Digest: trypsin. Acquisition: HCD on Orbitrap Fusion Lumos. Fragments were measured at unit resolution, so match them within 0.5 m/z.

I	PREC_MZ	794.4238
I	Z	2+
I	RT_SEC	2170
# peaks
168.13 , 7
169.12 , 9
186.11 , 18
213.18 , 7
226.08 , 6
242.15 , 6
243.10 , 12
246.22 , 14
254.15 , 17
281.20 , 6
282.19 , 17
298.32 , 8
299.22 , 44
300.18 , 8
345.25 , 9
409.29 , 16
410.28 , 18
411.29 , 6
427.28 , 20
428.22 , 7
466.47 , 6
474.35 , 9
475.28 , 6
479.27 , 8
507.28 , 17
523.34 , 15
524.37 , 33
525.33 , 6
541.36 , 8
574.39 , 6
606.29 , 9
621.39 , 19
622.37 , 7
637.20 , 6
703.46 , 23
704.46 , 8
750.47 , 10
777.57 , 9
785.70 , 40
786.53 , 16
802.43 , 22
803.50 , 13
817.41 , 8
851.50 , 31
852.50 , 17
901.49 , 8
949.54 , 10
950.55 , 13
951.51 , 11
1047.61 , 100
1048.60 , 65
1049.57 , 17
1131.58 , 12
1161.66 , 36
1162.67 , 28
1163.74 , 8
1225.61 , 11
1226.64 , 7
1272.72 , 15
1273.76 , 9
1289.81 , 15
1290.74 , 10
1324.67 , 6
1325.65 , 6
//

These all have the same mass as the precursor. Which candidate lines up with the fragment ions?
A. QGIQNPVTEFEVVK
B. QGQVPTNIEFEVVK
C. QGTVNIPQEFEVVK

A. Number of matched b and y ions: 16 for A, 6 for B and 6 for C.

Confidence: confident, 99%
Identified fragments: y_2 at 246.22 | y_3 at 345.25 | y_4 at 474.35 | y_5 at 621.39 | y_6 at 750.47 | y_7 at 851.50 | y_8 at 950.55 | y_9 at 1047.61 | y_10 at 1161.66 | y_11 at 1289.81 | b_2 at 186.11 | b_3 at 299.22 | b_4 at 427.28 | b_5 at 541.36 | y_11-NH3 at 1272.72 | b_2-H2O at 168.13 | b_2-NH3 at 169.12 | b_3-H2O at 281.20 | b_3-NH3 at 282.19 | b_4-H2O at 409.29 | b_4-NH3 at 410.28 | b_5-H2O at 523.34 | b_9-H2O at 949.54 | b_11-H2O at 1225.61 | b_12-H2O at 1324.67 | y_9²⁺ or b_5-NH3 at 524.37 | parent-H2O²⁺ at 785.70 | b_4-NH3 M+1 at 411.29 | b_4 M+1 at 428.22 | y_5 M+1 at 622.37 | y_7 M+1 at 852.50 | y_9 M+1 at 1048.60 | y_10 M+1 at 1162.67 | y_11-NH3 M+1 at 1273.76 | y_11 M+1 at 1290.74